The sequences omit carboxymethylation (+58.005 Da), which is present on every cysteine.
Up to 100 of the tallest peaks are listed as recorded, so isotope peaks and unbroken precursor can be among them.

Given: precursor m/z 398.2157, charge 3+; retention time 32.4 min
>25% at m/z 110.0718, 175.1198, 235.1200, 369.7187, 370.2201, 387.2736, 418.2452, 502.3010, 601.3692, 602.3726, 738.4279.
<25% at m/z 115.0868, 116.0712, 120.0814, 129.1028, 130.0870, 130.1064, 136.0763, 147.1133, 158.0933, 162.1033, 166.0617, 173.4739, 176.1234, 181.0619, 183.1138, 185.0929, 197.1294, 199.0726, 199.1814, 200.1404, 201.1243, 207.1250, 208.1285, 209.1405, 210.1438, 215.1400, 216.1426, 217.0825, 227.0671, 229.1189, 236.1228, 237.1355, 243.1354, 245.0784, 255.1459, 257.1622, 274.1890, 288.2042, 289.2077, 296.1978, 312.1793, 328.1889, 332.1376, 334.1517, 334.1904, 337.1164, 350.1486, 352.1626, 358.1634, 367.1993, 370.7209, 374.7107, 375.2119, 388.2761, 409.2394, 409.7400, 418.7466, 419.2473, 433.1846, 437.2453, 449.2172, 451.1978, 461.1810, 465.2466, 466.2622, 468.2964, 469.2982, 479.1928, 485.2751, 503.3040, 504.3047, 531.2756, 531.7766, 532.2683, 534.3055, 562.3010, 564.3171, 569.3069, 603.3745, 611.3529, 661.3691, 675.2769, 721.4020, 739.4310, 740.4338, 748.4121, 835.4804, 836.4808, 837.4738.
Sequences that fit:
#1 LEDPHVDIVR | secure
Bonds covered: 8 of 9; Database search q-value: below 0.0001; Observed mass: 1191.625 Da; Stretches of unproven order: L1-E2
Peak labels: 110.0718 = immonium H, 158.0933 = y1-NH3, 175.1198 = y1, 176.1234 = y1 iso1, 201.1243 = internal-DI-CO, 207.1250 = internal-PH-CO, 208.1285 = internal-PH-CO iso1, 209.1405 = internal-HV-CO, 210.1438 = internal-HV-CO iso1, 215.1400 = a2, 216.1426 = a2 iso1, 217.0825 = internal-ED-CO, 227.0671 = internal-ED-H2O, 229.1189 = internal-DI, 235.1200 = internal-PH, 236.1228 = internal-PH iso1, 237.1355 = internal-HV, 243.1354 = b2, 245.0784 = internal-ED, 257.1622 = y2-NH3, 274.1890 = y2, 328.1889 = internal-VDI, 334.1904 = internal-PHV, 350.1486 = internal-DPH, 352.1626 = internal-HVD, 358.1634 = b3, 369.7187 = y6++, 370.2201 = y6++ iso1, 370.7209 = y6++ iso2, 387.2736 = y3, 388.2761 = y3 iso1, 409.2394 = y7-H2O++, 409.7400 = y7-H2O++ iso1, 418.2452 = y7++, 418.7466 = y7++ iso1, 419.2473 = y7++ iso2, 449.2172 = internal-DPHV, 465.2466 = internal-HVDI, 479.1928 = internal-EDPH, 485.2751 = y4-NH3, 502.3010 = y4, 503.3040 = y4 iso1, 504.3047 = y4 iso2, 531.2756 = y9-H2O++, 531.7766 = y9-H2O++ iso1, 562.3010 = internal-PHVDI, 601.3692 = y5, 602.3726 = y5 iso1, 603.3745 = y5 iso2, 661.3691 = internal-PHVDIV, 721.4020 = y6-NH3, 738.4279 = y6, 739.4310 = y6 iso1, 740.4338 = y6 iso2, 835.4804 = y7, 836.4808 = y7 iso1

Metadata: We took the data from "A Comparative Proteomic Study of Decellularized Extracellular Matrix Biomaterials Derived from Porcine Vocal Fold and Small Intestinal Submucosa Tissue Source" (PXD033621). The biological source of the sample is Sus scrofa. Experimental condition: material: vocal fold; treatment: decellularized. Proteins were digested with trypsin. Source instrument: Orbitrap Fusion.